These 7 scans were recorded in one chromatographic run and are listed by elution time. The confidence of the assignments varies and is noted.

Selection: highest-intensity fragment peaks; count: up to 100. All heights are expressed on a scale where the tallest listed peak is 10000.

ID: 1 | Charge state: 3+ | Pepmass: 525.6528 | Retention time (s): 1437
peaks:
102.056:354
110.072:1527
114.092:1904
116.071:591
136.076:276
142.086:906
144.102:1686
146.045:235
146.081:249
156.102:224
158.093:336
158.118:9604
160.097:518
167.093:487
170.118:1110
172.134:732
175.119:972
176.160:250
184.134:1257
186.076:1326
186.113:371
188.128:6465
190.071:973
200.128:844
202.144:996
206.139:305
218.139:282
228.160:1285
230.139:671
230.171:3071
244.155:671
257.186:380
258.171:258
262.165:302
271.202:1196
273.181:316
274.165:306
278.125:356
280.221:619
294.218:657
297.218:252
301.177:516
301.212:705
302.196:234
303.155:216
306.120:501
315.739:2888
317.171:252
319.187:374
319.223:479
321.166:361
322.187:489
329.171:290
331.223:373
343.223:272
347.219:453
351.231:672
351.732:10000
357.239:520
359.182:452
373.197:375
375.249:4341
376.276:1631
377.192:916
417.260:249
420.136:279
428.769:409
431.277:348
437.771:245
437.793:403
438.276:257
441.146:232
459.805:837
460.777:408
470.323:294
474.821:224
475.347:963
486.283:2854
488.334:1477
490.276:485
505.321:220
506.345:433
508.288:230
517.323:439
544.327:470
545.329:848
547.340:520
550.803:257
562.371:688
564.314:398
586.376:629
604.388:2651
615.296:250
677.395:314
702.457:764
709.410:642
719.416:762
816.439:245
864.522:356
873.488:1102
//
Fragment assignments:
* 376.276 = y1 +K[TMT6plex]
* 475.347 = y2 +V
* 604.388 = y3 +E
* 719.416 = y4 +N[Deamidated]
* 873.488 = y6 +PG
* 294.218 = b1^2+ +[TMT6plex]-K[TMT6plex]
* 702.457 = b2 +D
* 351.732 = b2^2+
* 428.769 = b4^2+ +PG
* 486.283 = b5^2+ +N[Deamidated]
* 550.803 = b6^2+ +E
* 586.376 = y3-H2O
* 102.056 = Imm-E
* 230.171 = intact tag
First choice: [TMT6plex]-K[TMT6plex]DPGN[Deamidated]EVK[TMT6plex]
Estimated probability: 99%
Alternative assignments: none
Modified residues: a TMT 6/10/11-plex tag on the N-terminus, a TMT 6/10/11-plex tag on K1, deamidation on N5 and a TMT 6/10/11-plex tag on K8; Matched intensity: 28%; Protein: Enoyl-CoA delta isomerase 2 (Eci2, Q9WUR2); Protein positions: 53-60

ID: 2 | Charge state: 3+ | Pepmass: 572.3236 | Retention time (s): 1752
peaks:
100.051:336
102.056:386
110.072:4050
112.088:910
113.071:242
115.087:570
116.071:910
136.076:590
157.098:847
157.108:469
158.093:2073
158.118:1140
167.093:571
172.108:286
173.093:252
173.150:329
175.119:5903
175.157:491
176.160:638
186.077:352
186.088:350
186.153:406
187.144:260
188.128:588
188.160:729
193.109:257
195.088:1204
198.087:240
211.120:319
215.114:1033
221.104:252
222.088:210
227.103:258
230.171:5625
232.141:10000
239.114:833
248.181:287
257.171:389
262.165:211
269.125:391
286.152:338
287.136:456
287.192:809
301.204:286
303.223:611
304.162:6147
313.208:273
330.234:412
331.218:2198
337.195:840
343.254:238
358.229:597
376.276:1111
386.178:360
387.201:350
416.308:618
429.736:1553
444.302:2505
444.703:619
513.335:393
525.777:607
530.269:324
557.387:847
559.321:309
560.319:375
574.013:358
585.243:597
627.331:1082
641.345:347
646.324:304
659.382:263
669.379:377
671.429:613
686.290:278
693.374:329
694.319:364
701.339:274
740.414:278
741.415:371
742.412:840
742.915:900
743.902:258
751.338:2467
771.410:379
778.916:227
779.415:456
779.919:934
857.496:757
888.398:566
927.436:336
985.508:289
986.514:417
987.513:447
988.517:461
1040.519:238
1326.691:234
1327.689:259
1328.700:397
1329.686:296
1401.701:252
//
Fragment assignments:
* 175.119 = y1 +R
* 232.141 = y2 +G
* 386.178 = y4 +GD[Dehydrated]
* 429.736 = y6^2+ +K[TMT6plex]D
* 331.218 = b1 +[TMT6plex]-T
* 444.302 = b2 +I
* 557.387 = b3 +I
* 671.429 = b4 +N
* 857.496 = b6 +AD
* 742.412 = b10^2+
* 157.108 = y1-H2O
* 158.093 = y1-NH3
* 215.114 = y2-NH3
* 627.331 = y10-H2O^2+
* 303.223 = a1
* 416.308 = a2
* 112.088 = Imm-R-NH3
* 230.171 = intact tag
* 742.915 = b10^2+ isotope
First choice: [TMT6plex]-TIINADK[TMT6plex]DGD[Dehydrated]GR
Estimated probability: 65%
Alternative assignments: [TMT6plex]-TIINADK[TMT6plex]D[Dehydrated]GDGR, 20%
The peaks do not settle the modification site.
Protein: Calcineurin subunit B type 1 (Ppp3r1, Q63810); Protein positions: 136-147

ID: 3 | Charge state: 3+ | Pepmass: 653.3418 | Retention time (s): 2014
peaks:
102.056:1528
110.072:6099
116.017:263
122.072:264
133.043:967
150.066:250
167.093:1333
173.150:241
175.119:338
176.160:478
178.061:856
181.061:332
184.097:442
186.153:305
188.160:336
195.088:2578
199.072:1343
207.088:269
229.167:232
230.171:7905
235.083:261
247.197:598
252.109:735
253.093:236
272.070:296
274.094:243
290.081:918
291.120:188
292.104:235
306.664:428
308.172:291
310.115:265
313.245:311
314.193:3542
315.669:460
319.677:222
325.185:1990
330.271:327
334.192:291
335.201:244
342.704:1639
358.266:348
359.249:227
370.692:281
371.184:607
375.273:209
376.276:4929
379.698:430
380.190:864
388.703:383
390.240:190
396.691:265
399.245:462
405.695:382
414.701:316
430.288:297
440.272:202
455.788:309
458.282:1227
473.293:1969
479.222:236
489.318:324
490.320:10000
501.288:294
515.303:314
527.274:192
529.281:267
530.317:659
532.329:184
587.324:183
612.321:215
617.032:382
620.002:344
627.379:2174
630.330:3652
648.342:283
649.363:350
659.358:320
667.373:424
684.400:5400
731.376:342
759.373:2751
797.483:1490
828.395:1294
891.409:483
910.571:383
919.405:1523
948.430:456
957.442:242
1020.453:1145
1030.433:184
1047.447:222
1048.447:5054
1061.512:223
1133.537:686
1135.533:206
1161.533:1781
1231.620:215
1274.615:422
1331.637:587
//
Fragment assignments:
* 376.276 = y1 +K[TMT6plex]
* 490.320 = y2 +N
* 627.379 = y3 +H
* 314.193 = y3^2+
* 684.400 = y4 +G
* 342.704 = y4^2+
* 797.483 = y5 +L
* 399.245 = y5^2+
* 910.571 = y6 +L
* 455.788 = y6^2+
* 458.282 = b1 +[TMT6plex]-K[Succinyl]
* 515.303 = b2 +G
* 630.330 = b3 +D
* 315.669 = b3^2+
* 759.373 = b4 +E
* 380.190 = b4^2+
* 919.405 = b5 +C[Carbamidomethyl]
* 1048.447 = b6 +E
* 1161.533 = b7 +L
* 1274.615 = b8 +L
* 1331.637 = b9 +G
* 358.266 = y1-H2O
* 359.249 = y1-NH3
* 473.293 = y2-NH3
* 667.373 = y4-NH3
* 334.192 = y4-NH3^2+
* 612.321 = b3-H2O
* 306.664 = b3-H2O^2+
* 371.184 = b4-H2O^2+
* 1030.433 = b6-H2O
* 430.288 = a1
* 731.376 = a4
* 891.409 = a5
* 1020.453 = a6
* 1133.537 = a7
* 167.093 = int. GH-CO
* 195.088 = int. GH
* 252.109 = int. HN
* 272.070 = int. EC[Carbamidomethyl]-H2O
* 290.081 = int. EC[Carbamidomethyl]
* 308.172 = int. LGH
* 102.056 = Imm-E
* 110.072 = Imm-H
* 133.043 = Imm-C(cam)
* 230.171 = intact tag
First choice: [TMT6plex]-K[Succinyl]GDEC[Carbamidomethyl]ELLGHNK[TMT6plex]
Estimated probability: 90%
Alternative assignments: none
Modified residues: a TMT 6/10/11-plex tag on the N-terminus, succinylation on K1, carbamidomethylation on C5 and a TMT 6/10/11-plex tag on K12; Matched intensity: 79%; Protein: Elongation factor Tu, mitochondrial (Tufm, Q8BFR5); Protein positions: 286-297

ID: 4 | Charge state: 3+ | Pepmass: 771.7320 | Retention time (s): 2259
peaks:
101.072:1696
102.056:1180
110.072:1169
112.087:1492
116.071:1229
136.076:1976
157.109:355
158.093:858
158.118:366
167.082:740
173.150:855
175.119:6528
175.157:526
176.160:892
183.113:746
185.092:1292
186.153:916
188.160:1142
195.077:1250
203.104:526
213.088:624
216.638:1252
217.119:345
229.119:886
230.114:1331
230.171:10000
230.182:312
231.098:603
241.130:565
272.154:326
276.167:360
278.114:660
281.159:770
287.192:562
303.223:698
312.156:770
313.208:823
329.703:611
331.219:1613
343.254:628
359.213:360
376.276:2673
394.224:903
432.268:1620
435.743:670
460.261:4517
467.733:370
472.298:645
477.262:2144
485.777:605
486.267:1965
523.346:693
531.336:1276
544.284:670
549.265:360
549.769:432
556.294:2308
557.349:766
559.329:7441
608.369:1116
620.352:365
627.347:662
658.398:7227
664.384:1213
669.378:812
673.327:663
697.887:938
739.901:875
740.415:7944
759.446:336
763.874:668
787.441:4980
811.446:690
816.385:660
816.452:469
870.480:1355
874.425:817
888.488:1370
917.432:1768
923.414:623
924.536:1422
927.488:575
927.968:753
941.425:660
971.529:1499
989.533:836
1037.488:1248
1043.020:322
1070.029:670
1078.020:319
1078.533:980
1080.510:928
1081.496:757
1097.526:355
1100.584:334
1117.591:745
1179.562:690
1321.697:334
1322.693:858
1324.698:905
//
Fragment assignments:
* 175.119 = y1 +R
* 432.268 = y3 +TR
* 216.638 = y3^2+
* 281.159 = y4^2+ +E
* 467.733 = y7^2+ +TE[Methyl]E
* 1097.526 = y8 +Y
* 549.265 = y8^2+
* 763.874 = y12^2+
* 331.219 = b1 +[TMT6plex]-T
* 460.261 = b2 +E
* 559.329 = b3 +V
* 658.398 = b4 +V
* 787.441 = b5 +E
* 888.488 = b6 +T
* 989.533 = b7 +T
* 1117.591 = b8 +Q
* 1070.029 = b16^2+
* 157.109 = y1-H2O
* 158.093 = y1-NH3
* 313.208 = y2-H2O
* 544.284 = y4-NH3
* 272.154 = y4-H2O^2+
* 673.327 = y5-NH3
* 816.385 = y6-NH3
* 917.432 = y7-NH3
* 1179.562 = y9-NH3
* 870.480 = b6-H2O
* 971.529 = b7-H2O
* 303.223 = a1
* 531.336 = a3
* 759.446 = a5
* 185.092 = int. TT-H2O
* 203.104 = int. TT
* 213.088 = int. ET-H2O
* 229.119 = int. EV
* 230.114 = int. TQ
* 231.098 = int. ET
* 101.072 = Imm-Q
* 102.056 = Imm-E
* 112.087 = Imm-R-NH3
* 136.076 = Imm-Y
* 230.171 = intact tag
* 549.769 = y8^2+ isotope
First choice: [TMT6plex]-TEVVETTQVYTE[Methyl]EETRR
Estimated probability: 85%
Alternative assignments: [TMT6plex]-TEVVETTQVYTEE[Methyl]ETRR, 5%
The peaks do not settle the modification site.
Modified residues: a TMT 6/10/11-plex tag on the N-terminus and methylation on E12; Matched intensity: 58%; Protein: Plectin (Plec, Q9QXS1); Protein positions: 3693-3709

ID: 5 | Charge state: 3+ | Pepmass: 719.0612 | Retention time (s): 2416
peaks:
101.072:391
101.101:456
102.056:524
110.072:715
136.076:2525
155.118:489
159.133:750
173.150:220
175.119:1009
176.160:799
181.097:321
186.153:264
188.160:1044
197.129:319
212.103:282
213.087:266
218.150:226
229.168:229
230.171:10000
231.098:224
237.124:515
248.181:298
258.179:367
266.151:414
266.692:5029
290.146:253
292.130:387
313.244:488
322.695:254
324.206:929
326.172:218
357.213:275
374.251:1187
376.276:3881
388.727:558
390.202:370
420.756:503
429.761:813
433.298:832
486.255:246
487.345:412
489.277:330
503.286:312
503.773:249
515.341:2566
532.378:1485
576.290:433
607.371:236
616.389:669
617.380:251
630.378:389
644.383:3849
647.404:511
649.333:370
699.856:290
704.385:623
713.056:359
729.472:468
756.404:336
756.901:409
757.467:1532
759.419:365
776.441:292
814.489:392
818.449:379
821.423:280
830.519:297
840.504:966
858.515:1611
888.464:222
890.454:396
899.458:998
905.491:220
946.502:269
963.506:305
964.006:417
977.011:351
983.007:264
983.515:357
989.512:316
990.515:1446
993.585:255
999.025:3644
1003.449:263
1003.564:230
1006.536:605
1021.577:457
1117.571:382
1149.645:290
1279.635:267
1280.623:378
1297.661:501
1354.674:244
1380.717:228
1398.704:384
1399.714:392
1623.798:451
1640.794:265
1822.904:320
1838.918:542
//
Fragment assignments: none made
First choice: no reliable match

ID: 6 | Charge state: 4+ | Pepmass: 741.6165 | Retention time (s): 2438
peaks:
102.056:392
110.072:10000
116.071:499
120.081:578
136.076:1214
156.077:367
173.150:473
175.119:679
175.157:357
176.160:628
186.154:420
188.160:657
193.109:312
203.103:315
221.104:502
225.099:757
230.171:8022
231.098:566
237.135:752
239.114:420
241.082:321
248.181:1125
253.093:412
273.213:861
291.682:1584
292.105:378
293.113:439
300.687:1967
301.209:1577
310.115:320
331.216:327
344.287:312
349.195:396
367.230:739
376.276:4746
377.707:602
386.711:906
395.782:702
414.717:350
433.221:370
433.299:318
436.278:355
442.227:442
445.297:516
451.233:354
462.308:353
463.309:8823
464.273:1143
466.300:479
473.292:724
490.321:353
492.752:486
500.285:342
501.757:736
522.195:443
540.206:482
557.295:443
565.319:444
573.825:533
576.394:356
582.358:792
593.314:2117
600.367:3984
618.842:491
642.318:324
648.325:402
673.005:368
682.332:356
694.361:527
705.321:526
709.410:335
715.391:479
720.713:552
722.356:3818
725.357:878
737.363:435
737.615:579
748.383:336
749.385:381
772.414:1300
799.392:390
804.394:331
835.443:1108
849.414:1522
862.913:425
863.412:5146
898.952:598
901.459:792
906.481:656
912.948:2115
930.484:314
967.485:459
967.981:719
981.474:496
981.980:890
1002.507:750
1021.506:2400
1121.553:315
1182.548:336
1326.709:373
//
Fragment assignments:
* 376.276 = y1 +K[TMT6plex]
* 463.309 = y2 +S
* 600.367 = y3 +H
* 300.687 = y3^2+
* 715.391 = y4 +D
* 772.414 = y5 +G
* 386.711 = y5^2+
* 901.459 = y6 +E
* 451.233 = y6^2+
* 1002.507 = y7 +T
* 501.757 = y7^2+
* 648.325 = y14^3+
* 1121.553 = y17^2+ +IAD
* 301.209 = b1 +[TMT6plex]-A
* 464.273 = b2 +Y
* 593.314 = b3 +E
* 722.356 = b4 +E
* 835.443 = b5 +I
* 906.481 = b6 +A
* 1021.506 = b7 +D
* 725.357 = b10^2+ +E[Methyl]ER
* 863.412 = b12^2+ +FE
* 912.948 = b13^2+ +V
* 981.474 = b14^2+ +H
* 1182.548 = b18^2+
* 445.297 = y2-H2O
* 582.358 = y3-H2O
* 291.682 = y3-H2O^2+
* 349.195 = y4-H2O^2+
* 377.707 = y5-H2O^2+
* 442.227 = y6-H2O^2+
* 492.752 = y7-H2O^2+
* 273.213 = a1
* 436.278 = a2
* 565.319 = a3
* 694.361 = a4
* 737.363 = parent-NH3^4+
* 203.103 = int. TE-CO
* 221.104 = int. HT-H2O
* 225.099 = int. HS
* 231.098 = int. TE
* 237.135 = int. VH
* 239.114 = int. HT
* 253.093 = int. DH
* 293.113 = int. YE
* 310.115 = int. GDH
* 433.221 = int. ERF
* 102.056 = Imm-E
* 110.072 = Imm-H
* 120.081 = Imm-F
* 136.076 = Imm-Y
* 230.171 = intact tag
* 737.615 = parent-NH3^4+ isotope
* 981.980 = b14^2+ isotope
First choice: [TMT6plex]-AYEEIADE[Methyl]ERFEVHTEGDHSK[TMT6plex]
Estimated probability: 40%
Alternative assignments: [TMT6plex]-AYEEIADEE[Methyl]RFEVHTEGDHSK[TMT6plex], 40%; [TMT6plex]-AYEEIADEER[Methyl]FEVHTEGDHSK[TMT6plex], 10%
The peaks do not settle the modification site.
Protein: Myomesin 2 (Myom2, Q14BI5); Protein positions: 946-966

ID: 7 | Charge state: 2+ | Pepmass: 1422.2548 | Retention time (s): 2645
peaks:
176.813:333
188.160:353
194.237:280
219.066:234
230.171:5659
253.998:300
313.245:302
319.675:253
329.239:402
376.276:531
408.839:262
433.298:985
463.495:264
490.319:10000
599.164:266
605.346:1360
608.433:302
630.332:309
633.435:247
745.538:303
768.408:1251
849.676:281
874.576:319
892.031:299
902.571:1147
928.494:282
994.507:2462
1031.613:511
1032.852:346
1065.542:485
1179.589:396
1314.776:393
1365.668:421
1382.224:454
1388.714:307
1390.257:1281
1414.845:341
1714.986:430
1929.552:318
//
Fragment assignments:
* 376.276 = y1 +K[TMT6plex]
* 433.298 = y2 +G
* 490.319 = y3 +G
* 605.346 = y4 +D
* 768.408 = y5 +Y
* 994.507 = y7 +PE
* 1065.542 = y8 +A
* 1179.589 = y9 +N
* 1365.668 = y10 +W
* 329.239 = b1 +[TMT6plex]-V
* 902.571 = b4 +SK[TMT6plex]E
* 1031.613 = b5 +E
* 1314.776 = b8-CH4SO
* 745.538 = a3
* 874.576 = a4
* 230.171 = intact tag
First choice: [TMT6plex]-VSK[TMT6plex]EEM[Oxidation]TVVWNAPEYDGGK[TMT6plex] via the M+1 peak
Estimated probability: 98%
Alternative assignments: none
Modified residues: a TMT 6/10/11-plex tag on the N-terminus, a TMT 6/10/11-plex tag on K3, oxidation on M6 and a TMT 6/10/11-plex tag on K19; Matched intensity: 77%; Protein: Titin (Ttn, A2ASS6); Protein positions: 20196-20214

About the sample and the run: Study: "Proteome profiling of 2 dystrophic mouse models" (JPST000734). Sample source (organism): Mus musculus. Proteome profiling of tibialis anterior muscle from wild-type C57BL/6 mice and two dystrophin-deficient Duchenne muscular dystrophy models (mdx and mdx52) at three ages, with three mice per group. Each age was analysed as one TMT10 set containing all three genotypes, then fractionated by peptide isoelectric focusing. Conditions of this sample: strain: C57BL/6 background; material: tibialis anterior muscle; health: mixed: healthy and Duchenne muscular dystrophy models; time: 16 weeks of age; multiplexed genotypes: wild type, mdx, mdx52 (3 mice each); fraction: IEF fraction 44. Proteins were subjected to digestion with trypsin. For these measurements the instrument was Q Exactive and fragmentation was done by HCD.